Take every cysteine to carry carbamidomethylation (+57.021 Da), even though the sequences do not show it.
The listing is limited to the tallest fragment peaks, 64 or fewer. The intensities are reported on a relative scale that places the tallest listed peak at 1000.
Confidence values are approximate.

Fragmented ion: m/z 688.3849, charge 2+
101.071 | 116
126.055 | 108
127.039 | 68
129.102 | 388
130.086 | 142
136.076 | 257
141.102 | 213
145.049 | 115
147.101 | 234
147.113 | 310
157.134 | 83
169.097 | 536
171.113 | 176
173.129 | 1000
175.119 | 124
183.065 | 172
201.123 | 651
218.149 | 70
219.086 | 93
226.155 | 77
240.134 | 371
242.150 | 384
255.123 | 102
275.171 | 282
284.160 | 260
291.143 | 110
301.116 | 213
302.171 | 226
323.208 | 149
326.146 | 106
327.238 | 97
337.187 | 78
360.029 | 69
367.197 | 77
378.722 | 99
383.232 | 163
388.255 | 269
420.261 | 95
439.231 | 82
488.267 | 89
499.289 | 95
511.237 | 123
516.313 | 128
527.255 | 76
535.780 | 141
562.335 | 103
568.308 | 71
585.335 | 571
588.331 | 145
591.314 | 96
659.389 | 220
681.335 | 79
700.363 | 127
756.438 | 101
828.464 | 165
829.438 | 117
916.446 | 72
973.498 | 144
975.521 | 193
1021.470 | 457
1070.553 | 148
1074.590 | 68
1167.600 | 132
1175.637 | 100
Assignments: y1 147.113, y5 585.335, y6 700.363, y7 828.464, y8 975.521, y8(2+) 488.267, y9 1074.590, y10 1175.637, y10(2+) 588.331, b2 201.123, b3 302.171, y1-H2O 129.102, y1-NH3 130.086, y5-NH3 568.308, b3-H2O 284.160, b4-H2O 383.232, a2 173.129, internal PNN 326.146, internal PNNI 439.231
Peptide call: TVTVFKDPNNIK
How sure: 99%
Close rivals: none close
Elemental formula: C62H102N16O19; Theoretical neutral mass: 1374.7507 Da; Mass error: +3.3 ppm; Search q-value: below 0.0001

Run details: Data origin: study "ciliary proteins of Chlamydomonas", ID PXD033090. Derived from Chlamydomonas reinhardtii. Enzymatic digestion was performed using trypsin. Fragment spectra were generated by HCD and measured on Q Exactive HF.